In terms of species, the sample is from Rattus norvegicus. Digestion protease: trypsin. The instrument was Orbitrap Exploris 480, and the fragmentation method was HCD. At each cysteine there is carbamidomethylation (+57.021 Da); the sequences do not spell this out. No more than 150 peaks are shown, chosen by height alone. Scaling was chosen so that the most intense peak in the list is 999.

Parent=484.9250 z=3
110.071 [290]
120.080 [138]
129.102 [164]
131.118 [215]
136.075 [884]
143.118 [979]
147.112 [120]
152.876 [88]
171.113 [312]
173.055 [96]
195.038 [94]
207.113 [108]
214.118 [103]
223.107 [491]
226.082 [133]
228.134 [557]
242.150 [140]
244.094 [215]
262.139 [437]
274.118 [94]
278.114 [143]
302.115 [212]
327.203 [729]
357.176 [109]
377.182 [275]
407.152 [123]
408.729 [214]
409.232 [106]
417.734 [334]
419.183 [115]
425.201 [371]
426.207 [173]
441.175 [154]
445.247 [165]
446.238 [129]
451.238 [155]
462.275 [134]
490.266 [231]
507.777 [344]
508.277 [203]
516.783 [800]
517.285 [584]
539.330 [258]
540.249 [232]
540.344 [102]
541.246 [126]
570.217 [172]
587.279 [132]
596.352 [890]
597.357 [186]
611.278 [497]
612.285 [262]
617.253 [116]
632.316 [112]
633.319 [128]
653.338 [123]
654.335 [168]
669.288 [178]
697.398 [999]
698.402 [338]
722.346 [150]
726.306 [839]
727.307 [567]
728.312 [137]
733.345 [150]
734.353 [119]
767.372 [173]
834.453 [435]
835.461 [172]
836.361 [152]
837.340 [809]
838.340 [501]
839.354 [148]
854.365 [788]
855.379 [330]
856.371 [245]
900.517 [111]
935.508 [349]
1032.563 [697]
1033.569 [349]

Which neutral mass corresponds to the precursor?
Subtract 1.00728 from the m/z and multiply the result by 3: 1451.753 Da.

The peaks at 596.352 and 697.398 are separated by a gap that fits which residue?
Observed difference: 101.046. Matching residue: threonine (T). Residue mass: 101.048.

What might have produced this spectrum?
GLSYPTHTGPGPLR
Estimated probability: 99%
Other candidates: none found

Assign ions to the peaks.
immonium H 110.071 | immonium Y 136.075 | a2 143.118 | b2 171.113 | y8-H2O^2+ 408.729 | y8-H2O^2+ iso1 409.232 | y8^2+ 417.734 | y10-H2O^2+ 507.777 | y10-H2O^2+ iso1 508.277 | y10^2+ 516.783 | y10^2+ iso1 517.285 | y5 539.330 | y6 596.352 | y6 iso1 597.357 | y12-NH3^2+ 633.319 | y7 697.398 | y7 iso1 698.402 | y8 834.453 | y8 iso1 835.461 | y9 935.508 | y10 1032.563 | y10 iso1 1033.569
Likely also present: IQDWYDK (2+), giving y1 147.112 | b2 242.150 | y2 262.139 | b3 357.176 | y3 425.201 | y5 726.306 | y6 854.365